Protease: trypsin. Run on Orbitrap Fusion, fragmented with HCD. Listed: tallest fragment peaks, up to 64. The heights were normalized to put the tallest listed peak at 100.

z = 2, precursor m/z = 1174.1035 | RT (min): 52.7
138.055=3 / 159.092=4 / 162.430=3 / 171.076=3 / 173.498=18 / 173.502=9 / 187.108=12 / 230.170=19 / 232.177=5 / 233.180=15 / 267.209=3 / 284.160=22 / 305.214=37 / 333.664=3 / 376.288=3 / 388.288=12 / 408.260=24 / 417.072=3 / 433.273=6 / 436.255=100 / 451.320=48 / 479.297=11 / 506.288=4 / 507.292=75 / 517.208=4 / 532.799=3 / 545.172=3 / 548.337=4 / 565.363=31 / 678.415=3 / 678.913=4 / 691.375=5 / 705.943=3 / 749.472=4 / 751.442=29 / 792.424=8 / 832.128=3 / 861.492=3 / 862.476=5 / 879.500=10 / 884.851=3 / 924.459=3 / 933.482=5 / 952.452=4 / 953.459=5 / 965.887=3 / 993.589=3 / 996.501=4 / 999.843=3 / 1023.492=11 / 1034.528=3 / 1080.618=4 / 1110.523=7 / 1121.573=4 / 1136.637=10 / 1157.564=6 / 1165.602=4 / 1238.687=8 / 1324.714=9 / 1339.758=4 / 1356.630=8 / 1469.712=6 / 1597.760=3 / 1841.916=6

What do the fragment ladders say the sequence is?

With a charge of 2+, the precursor at m/z 1174.1035 amounts to 2346.192 Da as a neutral molecule.

y ladder from the C-terminus, baseline water + proton = 19.018:
y1 451.320: +432.302 = K(+304.21)
y2 565.363: +114.043 = N
y3 751.442: +186.079 = W
y4 879.500: +128.058 = Q
y? 1136.637: +257.137 = maybe R + T; order not shown
y? 1324.714: +188.077 = maybe G + M, or S + T; order not shown
From the last y ion to the whole peptide (MH+): 1022.49 = a gap of unknown composition

The b ions, taken from the N-terminus, build up from a proton (1.007):
b1 436.255: +435.248 = M with the terminal +304.21
b2 507.292: +71.037 = A
b4 691.375: +184.083 = maybe P + S; order not shown
b5 792.424: +101.049 = T
b6 952.452: +160.028 = C(+57.02)
b7 1023.492: +71.040 = A
b8 1110.523: +87.031 = S

Joining the ladders at b 1110.523 and y 1136.637: 101.05 = T

These steps get as far as [TMTpro]-MA[gap 184.083]TC[Carbamidomethyl]AST[gap 257.137]QWNK[TMTpro], leaving the gaps open.

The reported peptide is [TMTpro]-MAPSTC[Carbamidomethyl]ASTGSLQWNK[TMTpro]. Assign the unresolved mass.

The gap of 184.083 is PS, calculated 184.085.
The gap of 257.137 is GSL, calculated 257.138.
Whole peptide: calculated 2346.196 Da, measured 2346.192.

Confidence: 0.99
Annotated peaks: 159.092 imm W; 305.214 tag ion; 408.260 a1; 436.255 b1; 451.320 y1; 479.297 a2; 507.292 b2; 517.208 int PSTC[Carbamidomethyl]A; 548.337 y2-NH3; 565.363 y2; 691.375 b4; 751.442 y3; 792.424 b5; 861.492 y4-H2O; 862.476 y4-NH3; 879.500 y4; 924.459 a6; 952.452 b6; 953.459 b6 iso1; 1023.492 b7; 1110.523 b8; 1136.637 y7; 1324.714 y9